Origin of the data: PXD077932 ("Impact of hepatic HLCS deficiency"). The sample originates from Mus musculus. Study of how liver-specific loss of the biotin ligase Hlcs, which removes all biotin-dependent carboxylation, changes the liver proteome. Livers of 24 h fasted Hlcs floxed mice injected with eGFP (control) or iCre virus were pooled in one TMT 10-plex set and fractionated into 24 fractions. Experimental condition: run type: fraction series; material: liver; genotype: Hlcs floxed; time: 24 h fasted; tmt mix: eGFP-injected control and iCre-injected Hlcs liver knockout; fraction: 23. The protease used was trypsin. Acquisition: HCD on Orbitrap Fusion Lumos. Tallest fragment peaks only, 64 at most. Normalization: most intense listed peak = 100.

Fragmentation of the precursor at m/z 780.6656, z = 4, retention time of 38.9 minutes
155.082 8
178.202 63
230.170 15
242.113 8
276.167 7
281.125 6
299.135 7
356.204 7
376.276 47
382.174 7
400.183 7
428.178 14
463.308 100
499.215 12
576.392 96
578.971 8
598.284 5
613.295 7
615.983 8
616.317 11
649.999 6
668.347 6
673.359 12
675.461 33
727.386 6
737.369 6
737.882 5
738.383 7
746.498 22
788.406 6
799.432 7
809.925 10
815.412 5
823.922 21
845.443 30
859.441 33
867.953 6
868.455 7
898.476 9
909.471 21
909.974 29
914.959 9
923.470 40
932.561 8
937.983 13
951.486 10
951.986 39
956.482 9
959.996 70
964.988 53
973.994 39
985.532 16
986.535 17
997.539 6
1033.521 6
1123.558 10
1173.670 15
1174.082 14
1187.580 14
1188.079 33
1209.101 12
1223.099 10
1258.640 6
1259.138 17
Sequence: AQRPSQVHGLRDETAAQTPGSGEAVLSK[TMT6plex] (almost certain, 99%)
Mods: a TMT 6/10/11-plex tag on K28 | Bonds covered: 15 of 27 | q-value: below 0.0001 | Protein: Transport and Golgi organization protein 1 homolog (Mia3, Q8BI84) | Location: 800-827 | Species: Mus musculus | Stretches of unproven order: A1-R3, P4-Q6, V7-D12, P19-S21, G22-E23
Ion assignments:
155.082 8 int(PG)
178.202 63 ?
230.170 15 tag ion
242.113 8 int(PGS)
276.167 7 ?
281.125 6 ?
299.135 7 int(PGSG)
356.204 7 b3+
376.276 47 y1+
382.174 7 ?
400.183 7 ?
428.178 14 int(PGSGE)
463.308 100 y2+
499.215 12 int(PGSGEA)
576.392 96 y3+
578.971 8 ?
598.284 5 ?
613.295 7 ?
615.983 8 b17+++
616.317 11 b17+++ 13C
649.999 6 ?
668.347 6 b6+
673.359 12 b12++
675.461 33 y4+
727.386 6 ?
737.369 6 ?
737.882 5 b13++
738.383 7 b13++ 13C
746.498 22 y5+
788.406 6 b14++
799.432 7 ?
809.925 10 ?
815.412 5 b15-NH3++
823.922 21 b15++
845.443 30 ?
859.441 33 b16++
867.953 6 ?
868.455 7 ?
898.476 9 ?
909.471 21 ?
909.974 29 ?
914.959 9 b17-NH3++
923.470 40 b17++
932.561 8 y7+
937.983 13 ?
951.486 10 ?
951.986 39 ?
956.482 9 ?
959.996 70 ?
964.988 53 b18-H2O++
973.994 39 b18++
985.532 16 ?
986.535 17 ?
997.539 6 ?
1033.521 6 ?
1123.558 10 ?
1173.670 15 y10+
1174.082 14 ?
1187.580 14 b23++
1188.079 33 b23++ 13C
1209.101 12 ?
1223.099 10 b24++
1258.640 6 ?
1259.138 17 ?